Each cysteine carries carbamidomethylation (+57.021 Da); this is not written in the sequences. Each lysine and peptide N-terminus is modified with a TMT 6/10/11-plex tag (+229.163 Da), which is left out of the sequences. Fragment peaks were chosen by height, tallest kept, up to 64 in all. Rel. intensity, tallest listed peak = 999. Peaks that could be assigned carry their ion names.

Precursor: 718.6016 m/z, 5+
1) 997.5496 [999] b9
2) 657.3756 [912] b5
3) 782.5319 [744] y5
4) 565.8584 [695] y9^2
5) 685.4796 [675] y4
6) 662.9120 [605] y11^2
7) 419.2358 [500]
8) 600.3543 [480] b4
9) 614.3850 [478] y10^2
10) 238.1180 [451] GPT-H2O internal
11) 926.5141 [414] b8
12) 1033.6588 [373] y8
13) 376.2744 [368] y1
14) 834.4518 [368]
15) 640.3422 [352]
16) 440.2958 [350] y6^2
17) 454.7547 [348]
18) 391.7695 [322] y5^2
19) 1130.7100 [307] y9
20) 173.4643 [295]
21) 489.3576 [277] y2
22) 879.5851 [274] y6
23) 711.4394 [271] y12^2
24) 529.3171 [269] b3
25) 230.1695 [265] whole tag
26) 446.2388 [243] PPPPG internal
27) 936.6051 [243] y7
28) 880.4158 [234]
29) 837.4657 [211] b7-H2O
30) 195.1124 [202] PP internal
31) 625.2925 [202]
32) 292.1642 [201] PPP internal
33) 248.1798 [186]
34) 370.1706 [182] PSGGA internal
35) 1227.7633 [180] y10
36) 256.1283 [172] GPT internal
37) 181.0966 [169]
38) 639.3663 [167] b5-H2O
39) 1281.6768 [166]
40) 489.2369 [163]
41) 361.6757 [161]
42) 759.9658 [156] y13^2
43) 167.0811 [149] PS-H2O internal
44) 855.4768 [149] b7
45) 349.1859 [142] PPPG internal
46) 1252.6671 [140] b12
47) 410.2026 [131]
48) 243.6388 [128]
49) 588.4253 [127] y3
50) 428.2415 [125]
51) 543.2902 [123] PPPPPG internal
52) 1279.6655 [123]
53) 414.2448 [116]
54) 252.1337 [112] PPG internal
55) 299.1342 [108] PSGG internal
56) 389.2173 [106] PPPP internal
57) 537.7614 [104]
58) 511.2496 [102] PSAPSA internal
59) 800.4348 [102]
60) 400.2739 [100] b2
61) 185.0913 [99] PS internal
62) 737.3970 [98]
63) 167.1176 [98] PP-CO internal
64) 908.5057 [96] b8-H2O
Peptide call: AVEAGPTAAPSAPSAPSGGAPPPPPPPPGPPPVLK, probability 99%
Theoretical neutral mass: 3587.9757 Da
Mass error: -1.1 ppm
Intensity explained: 76%
Bonds covered: 21 of 34
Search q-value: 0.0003
Protein match: Adenylyl cyclase-associated protein (CTHT_0034130, G0S645)
Protein positions: 263-297

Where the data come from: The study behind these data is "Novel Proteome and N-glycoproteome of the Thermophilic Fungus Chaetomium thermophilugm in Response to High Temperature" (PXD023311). The sample was prepared from Thermochaetoides thermophila. Recorded for this sample: strain: CGMCC 3.17990; material: mycelium; medium: CCM medium; time: 3 days growth; temperature: 30, 50 and 55 °C mixed in one TMT set; fraction: 8. Proteins were cut into peptides with trypsin. Mass spectrometer Q Exactive Plus, fragmentation HCD.